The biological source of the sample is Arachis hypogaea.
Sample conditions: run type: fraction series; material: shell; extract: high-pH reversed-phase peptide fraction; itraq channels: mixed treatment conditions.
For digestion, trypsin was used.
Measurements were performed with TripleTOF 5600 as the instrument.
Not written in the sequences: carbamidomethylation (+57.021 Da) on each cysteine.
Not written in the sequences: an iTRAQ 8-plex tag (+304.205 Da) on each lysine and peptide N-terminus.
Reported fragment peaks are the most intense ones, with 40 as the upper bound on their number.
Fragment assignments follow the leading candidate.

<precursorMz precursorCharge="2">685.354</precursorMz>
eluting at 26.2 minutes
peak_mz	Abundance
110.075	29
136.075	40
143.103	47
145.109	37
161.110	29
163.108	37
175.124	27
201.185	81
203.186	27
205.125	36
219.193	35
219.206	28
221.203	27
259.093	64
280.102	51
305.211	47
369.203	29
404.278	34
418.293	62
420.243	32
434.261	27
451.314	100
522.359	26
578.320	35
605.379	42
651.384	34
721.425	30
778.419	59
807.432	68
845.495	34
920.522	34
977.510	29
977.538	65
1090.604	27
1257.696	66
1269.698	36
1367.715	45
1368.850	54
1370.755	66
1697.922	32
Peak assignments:
ion	m/z
b4	807.432
b6	977.538
b1	418.293
y2	280.102
whole tag	305.211
b2	578.320
a3	651.384
b5	920.522
b7	1090.604
Interpretation: ICTQIGLCT
Confidence: 99%
Alternative assignments: nothing close
Elemental formula: C50[13C]7H100N15[15N]O18S2; Calculated monoisotopic mass: 1368.7048 Da; Share of listed intensity explained: 25%; Backbone bonds with an ion: 6 of 8; Species: Arachis hypogaea; Observed mass: 1368.693 Da; Termini: one end was not made by the enzyme; Order not fixed by the main ion series: T3-Q4, C8-T9